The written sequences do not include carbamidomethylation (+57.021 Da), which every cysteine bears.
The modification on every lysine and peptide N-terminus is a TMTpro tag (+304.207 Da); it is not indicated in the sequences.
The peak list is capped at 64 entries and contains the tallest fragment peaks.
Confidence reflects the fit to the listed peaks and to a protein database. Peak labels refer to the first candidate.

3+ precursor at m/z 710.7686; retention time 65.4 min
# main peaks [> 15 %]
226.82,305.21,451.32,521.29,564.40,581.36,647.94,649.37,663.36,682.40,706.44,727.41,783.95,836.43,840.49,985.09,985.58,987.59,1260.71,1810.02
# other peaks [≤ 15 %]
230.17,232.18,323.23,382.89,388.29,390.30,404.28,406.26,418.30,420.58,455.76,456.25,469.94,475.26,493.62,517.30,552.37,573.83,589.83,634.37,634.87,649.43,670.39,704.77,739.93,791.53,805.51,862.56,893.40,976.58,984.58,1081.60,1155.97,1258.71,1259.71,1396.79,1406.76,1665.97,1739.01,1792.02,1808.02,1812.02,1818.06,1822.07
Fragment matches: 451.32 = y1+ +K, 564.40 = y2+ +L, 791.53 = y4+ +NI, 862.56 = y5+ +A, 647.94 = y6++ +K, 805.51 = y9++ +LSD, 406.26 = b1+ +T, 521.29 = b2+ +D, 634.37 = b3+ +L, 836.43 = b5+ +SD, 634.87 = b6++ +K, 670.39 = b7++ +A, 727.41 = b8++ +N, 783.95 = b9++ +I, 840.49 = b10++ +L, 704.77 = prec-H2O+++, 305.21 = whole tag
Peptide: TDLSDKANILK [confident]
Molecular formula: C76[13C]21H167N17[15N]6O28; Mass error: -1.8 ppm; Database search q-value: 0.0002; Organism: Bdellovibrio bacteriovorus; Neutral mass: 2129.284 Da; Residues the ladder does not order: S4-D5

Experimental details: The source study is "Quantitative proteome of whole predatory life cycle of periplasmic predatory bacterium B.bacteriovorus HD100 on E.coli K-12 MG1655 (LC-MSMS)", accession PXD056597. The sample analysed here came from Bdellovibrio bacteriovorus HD100. Recorded for this sample: strain: HD100 and K-12 MG1655; material: cell pellet; genotype: wild type; medium: Ca/HEPES buffer. The proteins had been digested by trypsin. Analysis was carried out on Orbitrap Fusion Lumos.